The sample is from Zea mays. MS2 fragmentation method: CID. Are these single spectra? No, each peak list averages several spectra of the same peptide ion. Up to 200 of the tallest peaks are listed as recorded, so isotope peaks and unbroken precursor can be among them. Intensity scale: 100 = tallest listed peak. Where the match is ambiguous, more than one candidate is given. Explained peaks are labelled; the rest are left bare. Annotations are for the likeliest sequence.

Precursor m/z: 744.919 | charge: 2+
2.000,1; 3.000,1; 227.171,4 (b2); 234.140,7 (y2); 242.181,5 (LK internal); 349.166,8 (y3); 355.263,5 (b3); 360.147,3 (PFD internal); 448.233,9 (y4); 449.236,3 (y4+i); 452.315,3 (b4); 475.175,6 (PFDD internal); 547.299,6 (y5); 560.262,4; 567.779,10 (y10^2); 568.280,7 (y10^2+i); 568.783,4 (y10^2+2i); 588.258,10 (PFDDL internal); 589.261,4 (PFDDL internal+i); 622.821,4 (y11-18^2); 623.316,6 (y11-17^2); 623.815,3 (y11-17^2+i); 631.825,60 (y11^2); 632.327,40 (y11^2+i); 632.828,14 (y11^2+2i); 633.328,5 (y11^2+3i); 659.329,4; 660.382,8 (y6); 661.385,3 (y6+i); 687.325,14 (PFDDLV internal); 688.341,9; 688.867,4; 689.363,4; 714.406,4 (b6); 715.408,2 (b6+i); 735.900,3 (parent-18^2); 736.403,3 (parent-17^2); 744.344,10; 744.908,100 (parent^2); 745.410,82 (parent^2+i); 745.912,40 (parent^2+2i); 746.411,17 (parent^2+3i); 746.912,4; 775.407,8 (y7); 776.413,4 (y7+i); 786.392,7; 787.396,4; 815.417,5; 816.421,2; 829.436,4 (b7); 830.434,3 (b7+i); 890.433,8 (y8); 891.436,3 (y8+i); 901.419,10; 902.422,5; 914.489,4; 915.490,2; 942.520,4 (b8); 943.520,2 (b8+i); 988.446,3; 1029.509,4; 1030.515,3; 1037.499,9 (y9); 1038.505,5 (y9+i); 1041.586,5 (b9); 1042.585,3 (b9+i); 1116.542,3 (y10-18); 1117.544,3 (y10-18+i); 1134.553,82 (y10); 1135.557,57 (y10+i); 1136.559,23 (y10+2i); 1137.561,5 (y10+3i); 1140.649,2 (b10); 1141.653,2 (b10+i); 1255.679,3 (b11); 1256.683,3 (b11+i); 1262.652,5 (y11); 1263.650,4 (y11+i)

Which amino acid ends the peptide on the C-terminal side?
The residue is lysine (K).

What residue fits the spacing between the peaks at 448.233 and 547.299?
Gap: 99.066 | Match: valine (V) | Residue mass: 99.068

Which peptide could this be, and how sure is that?
LLKPFDDLVVDSK
Confidence: 0.99

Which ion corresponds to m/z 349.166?
m/z 349.166 is y3: the last 3 residues (DSK), charge 1+.

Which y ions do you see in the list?
y2, y3, y4, y5, y6, y7, y8, y9, y10 and y11.